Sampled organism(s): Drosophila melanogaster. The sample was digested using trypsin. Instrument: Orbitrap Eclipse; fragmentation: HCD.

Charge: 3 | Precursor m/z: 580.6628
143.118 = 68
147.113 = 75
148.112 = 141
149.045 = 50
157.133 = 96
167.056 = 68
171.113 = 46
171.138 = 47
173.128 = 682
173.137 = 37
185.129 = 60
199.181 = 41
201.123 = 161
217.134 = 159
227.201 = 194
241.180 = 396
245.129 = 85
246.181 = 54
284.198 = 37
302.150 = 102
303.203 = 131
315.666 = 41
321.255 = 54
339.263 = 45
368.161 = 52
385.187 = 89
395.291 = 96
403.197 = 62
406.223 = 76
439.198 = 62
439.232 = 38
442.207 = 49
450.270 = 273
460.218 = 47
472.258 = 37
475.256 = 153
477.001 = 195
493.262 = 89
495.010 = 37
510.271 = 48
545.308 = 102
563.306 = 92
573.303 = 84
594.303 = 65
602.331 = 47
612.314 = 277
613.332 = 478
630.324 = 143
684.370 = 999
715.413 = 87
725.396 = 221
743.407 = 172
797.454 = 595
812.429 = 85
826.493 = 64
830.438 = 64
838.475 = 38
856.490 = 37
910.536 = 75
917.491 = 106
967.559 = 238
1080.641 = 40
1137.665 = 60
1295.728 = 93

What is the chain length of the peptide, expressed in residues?
17 residues.

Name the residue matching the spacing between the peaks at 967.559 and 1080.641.
Between the peaks lies a gap of 113.082, matching leucine or isoleucine (L/I), for which the residue mass is 113.084.

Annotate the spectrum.
147.113: y1 +K; 246.181: y2 +V; 303.203: y3 +G; 450.270: y4 +F; 613.332: y5 +Y; 684.370: y6 +A; 797.454: y7 +L; 910.536: y8 +L; 967.559: y9 +G; 1080.641: y10 +L; 1137.665: y11 +G; 1295.728: y13 +GT; 201.123: b2 +SL; 830.438: b9; 812.429: b9-H2O; 173.128: a2; 143.118: internal-GL-CO; 157.133: internal-LA-CO; 171.113: internal-GL; 185.129: internal-LA; 217.134: internal-PF-CO; 245.129: internal-PF; 284.198: internal-LGL; 302.150: internal-PFG; 368.161: internal-YFG; 403.197: internal-PFGT; 439.198: internal-AYFG; 460.218: internal-PFGTG; 573.303: internal-PFGTGL

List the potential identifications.
SLPFGTGLGLLAYFGVK
Chance of being right: 99%
Other contenders: none in contention

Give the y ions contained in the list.
y1, y2, y3, y4, y5, y6, y7, y8, y9, y10, y11 and y13.

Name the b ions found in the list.
b2 and b9.

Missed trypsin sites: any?
Missed cleavages: none.

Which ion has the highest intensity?
At m/z 684.370 the ion is y6, which denotes the last 6 residues (AYFGVK), charge 1+.